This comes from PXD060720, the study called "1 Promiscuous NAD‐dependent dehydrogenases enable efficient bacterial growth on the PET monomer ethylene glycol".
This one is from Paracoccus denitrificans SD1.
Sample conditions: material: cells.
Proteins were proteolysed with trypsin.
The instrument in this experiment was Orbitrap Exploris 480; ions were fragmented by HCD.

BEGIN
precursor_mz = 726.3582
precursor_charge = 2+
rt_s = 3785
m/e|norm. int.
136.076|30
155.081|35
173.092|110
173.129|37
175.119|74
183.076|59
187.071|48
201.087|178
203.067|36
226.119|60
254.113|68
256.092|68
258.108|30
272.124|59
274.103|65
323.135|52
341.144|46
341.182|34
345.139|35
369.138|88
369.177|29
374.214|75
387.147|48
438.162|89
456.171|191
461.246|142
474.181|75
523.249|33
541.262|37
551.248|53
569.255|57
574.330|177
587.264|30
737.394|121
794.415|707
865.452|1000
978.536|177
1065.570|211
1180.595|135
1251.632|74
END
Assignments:
175.119  y1
374.214  y4
461.246  y5
574.330  y6
737.394  y7
794.415  y8
865.452  y9
978.536  y10
1065.570  y11
1180.595  y12
1251.632  y13
201.087  b2
272.124  b3
387.147  b4
474.181  b5
587.264  b6
183.076  b2-H2O
254.113  b3-H2O
369.138  b4-H2O
456.171  b5-H2O
569.255  b6-H2O
173.092  a2
187.071  int AD
203.067  int DS
256.092  int ADS-H2O
258.108  int AAD
274.103  int ADS
345.139  int AADS
136.076  Y immonium
Rank 1: EAADSIAGYLSGAAR (almost certain, 99%)
Mods: none
Formula: C61H98N18O23
Monoisotopic mass: 1450.7052 Da
Precursor error: -2.3 ppm
Species: Paracoccus denitrificans
Precursor neutral mass: 1450.702 Da
Stretches of unproven order: E1-A2, G12-A14